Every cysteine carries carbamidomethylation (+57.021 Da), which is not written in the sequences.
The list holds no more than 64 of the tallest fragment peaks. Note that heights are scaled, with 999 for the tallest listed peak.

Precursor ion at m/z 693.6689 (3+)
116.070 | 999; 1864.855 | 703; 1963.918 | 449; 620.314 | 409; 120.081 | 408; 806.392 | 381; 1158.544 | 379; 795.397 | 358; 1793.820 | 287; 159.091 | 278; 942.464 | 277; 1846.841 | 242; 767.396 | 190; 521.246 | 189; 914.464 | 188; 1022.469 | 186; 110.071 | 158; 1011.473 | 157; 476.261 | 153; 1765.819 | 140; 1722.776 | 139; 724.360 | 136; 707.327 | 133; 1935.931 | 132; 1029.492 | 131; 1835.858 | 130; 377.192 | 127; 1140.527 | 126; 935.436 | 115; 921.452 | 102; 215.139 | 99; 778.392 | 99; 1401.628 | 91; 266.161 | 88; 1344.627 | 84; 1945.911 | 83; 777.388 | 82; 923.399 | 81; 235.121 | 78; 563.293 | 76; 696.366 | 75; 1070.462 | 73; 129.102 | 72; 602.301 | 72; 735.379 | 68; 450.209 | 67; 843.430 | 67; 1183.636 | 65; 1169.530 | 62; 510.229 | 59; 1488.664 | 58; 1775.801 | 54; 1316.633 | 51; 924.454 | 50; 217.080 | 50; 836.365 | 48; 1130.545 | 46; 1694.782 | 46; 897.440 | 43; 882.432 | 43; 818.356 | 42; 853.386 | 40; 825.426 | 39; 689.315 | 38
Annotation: y1 +P (116.070); y2 +V (215.139); y8 (735.379); y9 +W (921.452); b2 +HK (266.161); b4 +ED (510.229); b6 +TL (724.360); b7 +A (795.397); b8 +F (942.464); b9 +S (1029.492); b10 +E (1158.544); b11 +W (1344.627); b12 +G (1401.628); b13 +S (1488.664); b15 +PH (1722.776); b16 +A (1793.820); b17 +A (1864.855); b18 +V (1963.918); b3-H2O (377.192); b6-NH3 (707.327); b7-H2O (777.388); b8-H2O (924.454); b9-H2O (1011.473); b10-H2O (1140.527); b15-NH3++ (853.386); b16-H2O (1775.801); b17-H2O (1846.841); b18-H2O (1945.911); a6 (696.366); a8 (914.464); a10 (1130.545); a15 (1694.782); a16 (1765.819); a18 (1935.931); int(DT) (217.080); int(PHAAV) (476.261); H immonium (110.071); F immonium (120.081); W immonium (159.091)
Potential peptides:
* HKEDTLAFSEWGSPHAAVP	firm
Modifications: none
Chemical formula: C94H135N25O29
Share of listed intensity explained: 73%
Bond coverage: 14 of 18
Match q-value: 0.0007
Protein match: Pancreatic polypeptide prohormone (PPY, P01298)

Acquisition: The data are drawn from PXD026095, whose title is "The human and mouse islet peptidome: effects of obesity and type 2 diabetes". The study's record names Homo sapiens and Mus musculus. The spectra come from peptides that were not subjected to protease digestion. Data were collected on Q Exactive.